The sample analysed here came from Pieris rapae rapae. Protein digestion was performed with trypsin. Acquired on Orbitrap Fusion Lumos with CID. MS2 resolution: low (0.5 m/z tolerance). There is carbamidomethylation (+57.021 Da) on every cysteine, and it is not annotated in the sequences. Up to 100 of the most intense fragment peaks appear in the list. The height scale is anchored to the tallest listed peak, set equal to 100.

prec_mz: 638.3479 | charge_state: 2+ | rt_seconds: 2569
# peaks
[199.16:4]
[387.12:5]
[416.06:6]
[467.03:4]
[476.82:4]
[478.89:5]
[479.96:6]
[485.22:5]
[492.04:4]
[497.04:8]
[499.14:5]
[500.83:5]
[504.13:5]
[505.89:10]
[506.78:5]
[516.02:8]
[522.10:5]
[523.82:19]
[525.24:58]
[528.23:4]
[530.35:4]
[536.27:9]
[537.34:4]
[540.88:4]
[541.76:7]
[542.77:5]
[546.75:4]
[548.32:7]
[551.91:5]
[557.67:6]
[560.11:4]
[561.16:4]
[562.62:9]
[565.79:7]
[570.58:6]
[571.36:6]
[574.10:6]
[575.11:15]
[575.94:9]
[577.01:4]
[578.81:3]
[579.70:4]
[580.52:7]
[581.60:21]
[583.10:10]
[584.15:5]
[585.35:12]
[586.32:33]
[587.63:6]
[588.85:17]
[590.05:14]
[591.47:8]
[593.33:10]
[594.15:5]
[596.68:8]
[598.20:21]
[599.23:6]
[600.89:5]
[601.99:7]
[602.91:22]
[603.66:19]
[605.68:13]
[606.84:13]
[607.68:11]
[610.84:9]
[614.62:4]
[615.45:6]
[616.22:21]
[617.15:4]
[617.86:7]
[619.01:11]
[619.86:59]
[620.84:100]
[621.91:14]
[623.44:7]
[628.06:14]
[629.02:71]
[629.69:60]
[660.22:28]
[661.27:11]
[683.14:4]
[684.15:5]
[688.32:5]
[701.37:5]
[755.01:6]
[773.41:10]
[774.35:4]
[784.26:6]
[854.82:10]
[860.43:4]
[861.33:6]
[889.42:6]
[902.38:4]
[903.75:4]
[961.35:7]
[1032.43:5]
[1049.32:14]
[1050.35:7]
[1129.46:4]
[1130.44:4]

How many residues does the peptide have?
13 residues long.

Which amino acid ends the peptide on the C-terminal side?
Lysine, K.

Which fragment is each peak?
y6 (660.22); y7 (773.41); y8 (860.43); y9 (961.35); y10 (1032.43); y12^2 (588.85); b5 (416.06); b7 (616.22); b10 (902.38); b12 (1129.46); y5-H2O (585.35); b7-H2O (598.20); parent-H2O^2 (629.02); b7-H2O isotope (599.23); b7 isotope (617.15); y6 isotope (661.27); b12 isotope (1130.44)

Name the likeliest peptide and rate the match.
VGSATSIGTQNIK (99%)

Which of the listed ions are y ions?
y6, y7, y8, y9, y10 and y12.

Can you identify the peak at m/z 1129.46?
m/z 1129.46 corresponds to b12, i.e. the first 12 residues (VGSATSIGTQNI), charge 1+.